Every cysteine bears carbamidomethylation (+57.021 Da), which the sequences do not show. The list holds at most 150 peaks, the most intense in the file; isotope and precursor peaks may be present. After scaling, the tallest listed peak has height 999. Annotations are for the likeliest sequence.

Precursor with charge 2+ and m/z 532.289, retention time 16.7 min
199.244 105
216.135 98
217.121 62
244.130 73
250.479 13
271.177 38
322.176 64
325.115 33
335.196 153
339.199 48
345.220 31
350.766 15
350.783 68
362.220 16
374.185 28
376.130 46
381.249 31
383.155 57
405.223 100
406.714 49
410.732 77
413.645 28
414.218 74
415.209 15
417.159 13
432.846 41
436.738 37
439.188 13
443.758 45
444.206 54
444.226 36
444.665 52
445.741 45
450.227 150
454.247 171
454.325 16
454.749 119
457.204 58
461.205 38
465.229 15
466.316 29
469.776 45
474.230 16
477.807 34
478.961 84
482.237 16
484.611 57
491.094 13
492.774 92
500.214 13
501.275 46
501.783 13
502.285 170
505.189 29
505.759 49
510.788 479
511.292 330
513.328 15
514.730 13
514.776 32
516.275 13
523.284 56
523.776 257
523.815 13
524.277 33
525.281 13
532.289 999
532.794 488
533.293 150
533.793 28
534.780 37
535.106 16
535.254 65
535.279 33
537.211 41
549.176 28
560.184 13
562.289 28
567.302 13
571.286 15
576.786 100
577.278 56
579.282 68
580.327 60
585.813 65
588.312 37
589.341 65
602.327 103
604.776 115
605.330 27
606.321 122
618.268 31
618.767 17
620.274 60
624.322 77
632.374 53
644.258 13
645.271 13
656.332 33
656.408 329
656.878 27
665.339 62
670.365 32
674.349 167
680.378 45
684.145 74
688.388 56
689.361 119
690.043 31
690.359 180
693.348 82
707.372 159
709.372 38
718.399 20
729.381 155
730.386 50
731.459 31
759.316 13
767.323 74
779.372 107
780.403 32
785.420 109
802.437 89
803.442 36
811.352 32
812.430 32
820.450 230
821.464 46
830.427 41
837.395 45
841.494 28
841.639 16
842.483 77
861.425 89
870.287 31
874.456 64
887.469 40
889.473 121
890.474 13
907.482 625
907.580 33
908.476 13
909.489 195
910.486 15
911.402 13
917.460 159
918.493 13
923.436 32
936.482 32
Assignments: 216.135 (a2); 217.121 (y2-NH3); 244.130 (b2); 335.196 (y3); 339.199 (b3-H2O); 406.714 (b7-H2O(2+)); 410.732 (y7(2+)); 445.741 (y8-NH3(2+)); 450.227 (y4); 454.247 (y8(2+)); 454.749 (y8(2+) 13C); 474.230 (int(TRDT)); 523.284 (parent-H2O(2+)); 523.776 (parent-NH3(2+)); 524.277 (parent-NH3(2+) 13C); 532.289 (parent(2+)); 532.794 (parent(2+) 13C); 533.293 (parent(2+) 13C2); 533.793 (parent(2+) 13C3); 588.312 (y5-H2O); 606.321 (y5); 689.361 (y6-H2O); 707.372 (y6); 729.381 (b6); 730.386 (b6 13C); 802.437 (y7-H2O); 803.442 (y7-H2O 13C); 812.430 (b7-H2O); 820.450 (y7); 830.427 (b7); 889.473 (y8-H2O); 890.474 (y8-H2O 13C); 907.482 (y8); 917.460 (b8)
Sequence: [Carbamyl]-LSITRDTSK, probability 75% or [Carbamyl]-ISITRDTSK, probability 10%
These differ only by I and L, which have the same mass.
Observed mass: 1062.563 Da

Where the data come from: The sample derives from Ovis aries. Cleavage enzyme: trypsin. Instrument = timsTOF Pro.